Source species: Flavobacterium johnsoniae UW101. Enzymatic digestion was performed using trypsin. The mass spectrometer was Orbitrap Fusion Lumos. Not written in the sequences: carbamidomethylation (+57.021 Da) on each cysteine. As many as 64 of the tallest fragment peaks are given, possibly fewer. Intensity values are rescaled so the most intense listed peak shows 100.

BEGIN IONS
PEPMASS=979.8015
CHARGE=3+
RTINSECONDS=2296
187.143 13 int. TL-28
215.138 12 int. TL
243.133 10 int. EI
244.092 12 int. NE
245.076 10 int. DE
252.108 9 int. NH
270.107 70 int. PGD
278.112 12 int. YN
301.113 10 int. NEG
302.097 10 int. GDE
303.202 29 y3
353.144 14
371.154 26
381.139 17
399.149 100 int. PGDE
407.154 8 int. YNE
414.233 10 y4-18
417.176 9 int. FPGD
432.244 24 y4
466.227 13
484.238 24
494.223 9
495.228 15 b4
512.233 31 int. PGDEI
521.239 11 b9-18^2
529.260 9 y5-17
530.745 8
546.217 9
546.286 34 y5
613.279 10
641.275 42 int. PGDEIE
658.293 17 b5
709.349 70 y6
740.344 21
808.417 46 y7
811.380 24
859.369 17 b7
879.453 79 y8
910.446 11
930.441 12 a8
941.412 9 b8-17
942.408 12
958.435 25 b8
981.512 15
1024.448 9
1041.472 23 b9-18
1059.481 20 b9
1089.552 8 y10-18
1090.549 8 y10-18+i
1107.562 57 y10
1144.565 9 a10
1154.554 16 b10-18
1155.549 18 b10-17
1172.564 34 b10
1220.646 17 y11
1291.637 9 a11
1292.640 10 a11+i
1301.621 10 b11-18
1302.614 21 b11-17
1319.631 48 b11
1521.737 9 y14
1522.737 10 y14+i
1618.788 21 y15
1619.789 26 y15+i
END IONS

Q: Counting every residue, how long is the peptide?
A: 26 amino acid residues.

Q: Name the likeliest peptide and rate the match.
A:
1. DKNHYSNVTLFPGDEIEVAVYNEGVK [0.90]

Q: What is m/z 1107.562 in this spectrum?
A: mz=1107.562; ion=y10; description=the last 10 residues (EVAVYNEGVK), charge 1+

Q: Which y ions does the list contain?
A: y3, y4, y5, y6, y7, y8, y10, y11, y14 and y15.